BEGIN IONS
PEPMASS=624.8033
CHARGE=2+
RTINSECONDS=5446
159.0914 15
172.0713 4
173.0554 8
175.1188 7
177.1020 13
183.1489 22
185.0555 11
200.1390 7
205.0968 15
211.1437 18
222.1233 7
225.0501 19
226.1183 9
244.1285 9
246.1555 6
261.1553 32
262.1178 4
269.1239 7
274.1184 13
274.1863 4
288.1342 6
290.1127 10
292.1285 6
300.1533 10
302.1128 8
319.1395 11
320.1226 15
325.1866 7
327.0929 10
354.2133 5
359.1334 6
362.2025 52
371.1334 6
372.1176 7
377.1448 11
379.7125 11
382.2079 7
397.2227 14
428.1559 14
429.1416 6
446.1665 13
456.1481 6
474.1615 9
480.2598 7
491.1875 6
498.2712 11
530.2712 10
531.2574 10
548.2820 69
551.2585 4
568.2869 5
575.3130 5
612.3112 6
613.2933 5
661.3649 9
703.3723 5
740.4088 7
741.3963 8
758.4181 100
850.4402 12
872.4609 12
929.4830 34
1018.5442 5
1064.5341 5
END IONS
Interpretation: DGFGNPIWTNK - 99%
Formula: C57H81N15O17 | Mass error: -1.2 ppm | Bond coverage: 8 of 10 | Source protein: BNR/Asp-box repeat domain protein (SPO2210, Q5LRB9) | Location: 646-656 | Stretches of unproven order: D1-G2, N10-K11
Interpreted peaks:
261.1553 → y2
362.2025 → y3
548.2820 → y4
661.3649 → y5
758.4181 → y6
379.7125 → y6++
872.4609 → y7
929.4830 → y8
173.0554 → b2
320.1226 → b3
377.1448 → b4
491.1875 → b5
244.1285 → y2-NH3
530.2712 → y4-H2O
531.2574 → y4-NH3
740.4088 → y6-H2O
741.3963 → y6-NH3
302.1128 → b3-H2O
359.1334 → b4-H2O
474.1615 → b5-NH3
292.1285 → a3
172.0713 → int. GN
177.1020 → int. GF-CO
183.1489 → int. PI-CO
205.0968 → int. GF
211.1437 → int. PI
262.1178 → int. GFG
269.1239 → int. GNP
288.1342 → int. WT
319.1395 → int. FGN
325.1866 → int. NPI
382.2079 → int. GNPI
397.2227 → int. PIW
498.2712 → int. PIWT
612.3112 → int. PIWTN
159.0914 → imm(W)

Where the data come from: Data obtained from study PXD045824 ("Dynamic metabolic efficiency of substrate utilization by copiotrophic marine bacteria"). Species in the dataset: Alteromonas macleodii and Ruegeria pomeroyi DSS-3. Conditions of this sample: strain: DSS-3; material: cells; medium: acetate. Proteins were digested with trypsin. Data acquired on Orbitrap Fusion.